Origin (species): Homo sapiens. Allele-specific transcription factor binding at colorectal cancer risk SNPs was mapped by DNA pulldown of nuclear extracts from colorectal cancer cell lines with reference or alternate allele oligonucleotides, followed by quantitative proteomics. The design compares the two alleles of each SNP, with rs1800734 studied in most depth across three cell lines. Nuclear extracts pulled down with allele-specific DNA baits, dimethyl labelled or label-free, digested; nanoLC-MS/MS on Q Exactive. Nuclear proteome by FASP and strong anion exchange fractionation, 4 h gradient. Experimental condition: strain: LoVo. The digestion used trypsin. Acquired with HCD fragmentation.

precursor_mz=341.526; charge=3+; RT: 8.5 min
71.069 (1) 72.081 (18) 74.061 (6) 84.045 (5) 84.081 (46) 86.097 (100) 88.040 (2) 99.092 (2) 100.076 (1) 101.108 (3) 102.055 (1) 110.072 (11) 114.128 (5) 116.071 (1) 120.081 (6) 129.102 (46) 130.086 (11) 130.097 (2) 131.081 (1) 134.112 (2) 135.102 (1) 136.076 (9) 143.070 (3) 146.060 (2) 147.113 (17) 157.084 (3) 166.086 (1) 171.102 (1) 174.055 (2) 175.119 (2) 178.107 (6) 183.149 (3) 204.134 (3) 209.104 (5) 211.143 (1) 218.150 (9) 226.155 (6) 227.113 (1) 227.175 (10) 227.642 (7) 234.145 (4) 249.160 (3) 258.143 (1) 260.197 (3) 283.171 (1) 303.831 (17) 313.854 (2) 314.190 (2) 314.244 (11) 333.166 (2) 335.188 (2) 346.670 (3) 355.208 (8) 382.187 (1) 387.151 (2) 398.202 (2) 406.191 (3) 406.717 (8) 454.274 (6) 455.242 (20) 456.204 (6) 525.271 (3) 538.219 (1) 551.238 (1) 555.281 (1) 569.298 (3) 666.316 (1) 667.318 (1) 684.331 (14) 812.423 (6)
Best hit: LPKDDVHAK
Probability: 0.99
Cleavages seen: 7 of 8
Organism: Homo sapiens
Precursor neutral mass: 1021.556 Da
Marked peaks:
* 147.113 = y1
* 74.061 = y1(2+)
* 218.150 = y2
* 355.208 = y3
* 178.107 = y3(2+)
* 227.642 = y4(2+)
* 684.331 = y6
* 812.423 = y7
* 406.717 = y7(2+)
* 455.242 = y8(2+)
* 303.831 = y8(3+)
* 211.143 = b2
* 569.298 = b5
* 129.102 = y1-18
* 130.086 = y1-17
* 666.316 = y6-18
* 398.202 = y7-17(2+)
* 183.149 = a2
* 209.104 = int HA
* 226.155 = int PK
* 72.081 = immonium V
* 84.081 = immonium K-17
* 86.097 = immonium L/I
* 88.040 = immonium D
* 101.108 = immonium K
* 110.072 = immonium H